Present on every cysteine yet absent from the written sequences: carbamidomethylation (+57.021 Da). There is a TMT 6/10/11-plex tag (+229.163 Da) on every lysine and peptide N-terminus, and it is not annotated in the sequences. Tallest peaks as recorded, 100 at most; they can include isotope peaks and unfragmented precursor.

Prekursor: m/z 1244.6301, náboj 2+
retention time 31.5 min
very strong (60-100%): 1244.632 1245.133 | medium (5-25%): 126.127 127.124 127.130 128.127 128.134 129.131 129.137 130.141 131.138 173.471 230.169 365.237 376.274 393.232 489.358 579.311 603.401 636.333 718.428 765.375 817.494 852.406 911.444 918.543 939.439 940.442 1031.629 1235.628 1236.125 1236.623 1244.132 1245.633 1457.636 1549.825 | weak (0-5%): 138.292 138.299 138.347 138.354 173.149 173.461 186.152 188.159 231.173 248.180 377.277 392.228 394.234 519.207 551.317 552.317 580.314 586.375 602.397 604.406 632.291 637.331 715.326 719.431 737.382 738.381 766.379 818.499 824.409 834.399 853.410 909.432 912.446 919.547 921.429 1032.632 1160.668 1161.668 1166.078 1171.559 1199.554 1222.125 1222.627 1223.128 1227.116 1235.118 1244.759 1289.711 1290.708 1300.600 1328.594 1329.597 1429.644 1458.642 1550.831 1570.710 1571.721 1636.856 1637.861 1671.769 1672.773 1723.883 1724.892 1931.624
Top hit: YWGESSPYEELTVDNLK
Estimated confidence: 0.99
Modified residues: only the fixed ones | Molecular formula: C108[13C]8H172N22[15N]2O36 | Calculated monoisotopic mass: 2487.2575 Da | Intensity explained: 93% | Cleavages seen: 15 of 16 | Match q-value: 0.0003 | From protein: Serine-type peptidase-like protein (CTHT_0045610, G0S9E9) | Taxon: Chaetomium thermophilum
Fragment matches: 376.274: y1 +K; 489.358: y2 +L; 603.401: y3 +N; 718.428: y4 +D; 817.494: y5 +V; 918.543: y6 +T; 1031.629: y7 +L; 1160.668: y8 +E; 1289.711: y9 +E; 1549.825: y11 +PY; 1636.856: y12 +S; 1723.883: y13 +S; 393.232: b1 +Y; 579.311: b2 +W; 636.333: b3 +G; 765.375: b4 +E; 852.406: b5 +S; 939.439: b6 +S; 1199.554: b8 +PY; 1328.594: b9 +E; 1457.636: b10 +E; 1570.710: b11 +L; 1671.769: b12 +T; 586.375: y3-17; 834.399: b5-18; 921.429: b6-18; 365.237: a1; 551.317: a2; 737.382: a4; 824.409: a5; 911.444: a6; 1171.559: a8; 1300.600: a9; 1429.644: a10; 1235.628: parent-18(2+); 1244.632: parent(2+); 519.207: int(PYEE); 632.291: int(PYEEL); 230.169: whole tag; 126.127: tag reporter; 127.124: tag reporter; 127.130: tag reporter; 128.127: tag reporter; 128.134: tag reporter; 129.131: tag reporter; 129.137: tag reporter; 130.141: tag reporter; 131.138: tag reporter; 231.173: whole tag M+1; 377.277: y1 M+1; 394.234: b1 M+1; 552.317: a2 M+1; 580.314: b2 M+1; 604.406: y3 M+1; 637.331: b3 M+1; 719.431: y4 M+1; 738.381: a4 M+1; 766.379: b4 M+1; 818.499: y5 M+1; 853.410: b5 M+1; 912.446: a6 M+1; 919.547: y6 M+1; 940.442: b6 M+1; 1032.632: y7 M+1; 1161.668: y8 M+1; 1236.125: parent-18(2+) M+1; 1236.623: parent-18(2+) M+2; 1245.133: parent(2+) M+1; 1245.633: parent(2+) M+2; 1290.708: y9 M+1; 1329.597: b9 M+1; 1458.642: b10 M+1; 1550.831: y11 M+1; 1571.721: b11 M+1; 1637.861: y12 M+1; 1672.773: b12 M+1; 1724.892: y13 M+1

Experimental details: Sample organism: Thermochaetoides thermophila. Protease used: trypsin. Fragment spectra were generated by HCD and measured on Q Exactive Plus.